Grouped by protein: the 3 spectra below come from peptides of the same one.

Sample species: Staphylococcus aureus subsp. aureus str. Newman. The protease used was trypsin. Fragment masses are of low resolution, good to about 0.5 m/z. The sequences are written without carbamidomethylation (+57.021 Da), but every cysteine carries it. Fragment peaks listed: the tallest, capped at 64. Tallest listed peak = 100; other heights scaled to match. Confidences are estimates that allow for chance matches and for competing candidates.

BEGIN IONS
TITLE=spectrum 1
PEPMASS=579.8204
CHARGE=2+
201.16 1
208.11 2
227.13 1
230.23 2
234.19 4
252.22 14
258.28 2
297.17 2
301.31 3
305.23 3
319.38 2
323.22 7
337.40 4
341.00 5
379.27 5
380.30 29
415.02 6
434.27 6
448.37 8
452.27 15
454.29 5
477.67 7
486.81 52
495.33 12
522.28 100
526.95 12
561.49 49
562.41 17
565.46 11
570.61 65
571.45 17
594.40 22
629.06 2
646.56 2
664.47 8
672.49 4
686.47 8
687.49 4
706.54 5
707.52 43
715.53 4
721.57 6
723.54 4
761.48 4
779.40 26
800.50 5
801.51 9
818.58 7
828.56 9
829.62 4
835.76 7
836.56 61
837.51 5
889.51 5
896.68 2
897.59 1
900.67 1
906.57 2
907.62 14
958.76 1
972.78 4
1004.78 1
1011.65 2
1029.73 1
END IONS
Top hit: DAK[+8.0142]ELVDGAPK[+8.0142]
ID confidence: high, 99%
Interpreted peaks:
y10 2+: 522.28
precursor-H2O 2+: 570.61
y8: 836.56
y9 2+: 486.81
y7: 707.52
y4: 380.30
b7: 779.40
y6: 594.40
b4: 452.27
y2: 252.22
b9: 907.62
y5: 495.33
b5: 565.46
b6: 664.47
b4-H2O: 434.27
b9-H2O: 889.51
y8 13C: 837.51
y2-H2O: 234.19
b7-H2O: 761.48
b6-H2O: 646.56

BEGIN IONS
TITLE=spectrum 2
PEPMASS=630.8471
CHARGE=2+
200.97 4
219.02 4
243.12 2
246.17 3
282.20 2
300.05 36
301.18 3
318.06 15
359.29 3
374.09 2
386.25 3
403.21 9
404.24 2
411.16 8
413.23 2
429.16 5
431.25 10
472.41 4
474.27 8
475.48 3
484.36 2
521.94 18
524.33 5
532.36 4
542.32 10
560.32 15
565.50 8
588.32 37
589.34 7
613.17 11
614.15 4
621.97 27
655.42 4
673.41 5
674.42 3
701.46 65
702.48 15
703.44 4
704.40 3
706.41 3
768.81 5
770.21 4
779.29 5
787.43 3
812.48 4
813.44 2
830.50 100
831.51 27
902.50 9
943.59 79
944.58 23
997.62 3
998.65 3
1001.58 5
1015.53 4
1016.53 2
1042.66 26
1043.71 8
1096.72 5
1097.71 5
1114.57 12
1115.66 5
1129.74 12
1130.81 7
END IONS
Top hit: MSVLELNDLVK
ID confidence: high, 99%
Interpreted peaks:
y7: 830.50
y8: 943.59
y6: 701.46
y5: 588.32
b3-H2O: 300.05
y7 13C: 831.51
precursor-H2O 2+: 621.97
y9: 1042.66
y8 13C: 944.58
y9 2+: 521.94
y6 13C: 702.48
b5: 560.32
b3: 318.06
b10: 1114.57
y10: 1129.74
b4: 431.25
b5-H2O: 542.32
a4: 403.21
b8: 902.50
y4: 474.27
y9 13C: 1043.71
y10 2+: 565.50
y10 13C: 1130.81
y5 13C: 589.34
b10 13C: 1115.66
b10-H2O: 1096.72
b6: 673.41
b9: 1015.53
b6-H2O: 655.42
y7-H2O: 812.48
y8 2+: 472.41
a5: 532.36
b2: 219.02
y3: 359.29
b7: 787.43
y2: 246.17
b9-H2O: 997.62
b4-H2O: 413.23
b9 13C: 1016.53

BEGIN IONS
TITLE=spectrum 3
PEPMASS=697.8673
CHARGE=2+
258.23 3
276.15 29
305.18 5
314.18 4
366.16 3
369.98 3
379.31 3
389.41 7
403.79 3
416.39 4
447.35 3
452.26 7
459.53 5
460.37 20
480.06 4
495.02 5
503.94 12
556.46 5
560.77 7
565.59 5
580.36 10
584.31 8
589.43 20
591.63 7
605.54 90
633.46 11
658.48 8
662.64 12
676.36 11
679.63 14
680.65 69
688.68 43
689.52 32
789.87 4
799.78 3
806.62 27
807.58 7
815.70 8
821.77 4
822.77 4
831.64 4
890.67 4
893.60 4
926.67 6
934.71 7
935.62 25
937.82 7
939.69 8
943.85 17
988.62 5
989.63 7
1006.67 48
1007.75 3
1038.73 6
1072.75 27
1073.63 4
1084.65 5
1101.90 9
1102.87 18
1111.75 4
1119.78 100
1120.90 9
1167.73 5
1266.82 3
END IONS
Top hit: ANHEQIIEAIKE
ID confidence: high, 99%
Interpreted peaks:
b10: 1119.78
y10 2+: 605.54
b9: 1006.67
precursor-H2O 2+: 688.68
y2: 276.15
y9: 1072.75
b7: 806.62
b8: 935.62
y5: 589.43
y4: 460.37
b10-NH3: 1102.87
y8: 943.85
b9 2+: 503.94
y11 2+: 662.64
b6-NH3: 676.36
b5: 580.36
b10 13C: 1120.90
b10-H2O: 1101.90
y7: 815.70
b4: 452.26
b9-NH3: 989.63
y3: 389.41
b7 13C: 807.58
y8-NH3: 926.67
b9-H2O: 988.62
b3-H2O: 305.18
y9 13C: 1073.63
b9 13C: 1007.75
y2-H2O: 258.23

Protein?
Large ribosomal subunit protein bL12 (rplL, A6QEJ2).

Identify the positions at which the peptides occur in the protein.
ANHEQIIEAIKE (2-13), MSVLELNDLVK (14-24), DAKELVDGAPK (84-94).

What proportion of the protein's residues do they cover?
In residues: 34 of 122, or 28%.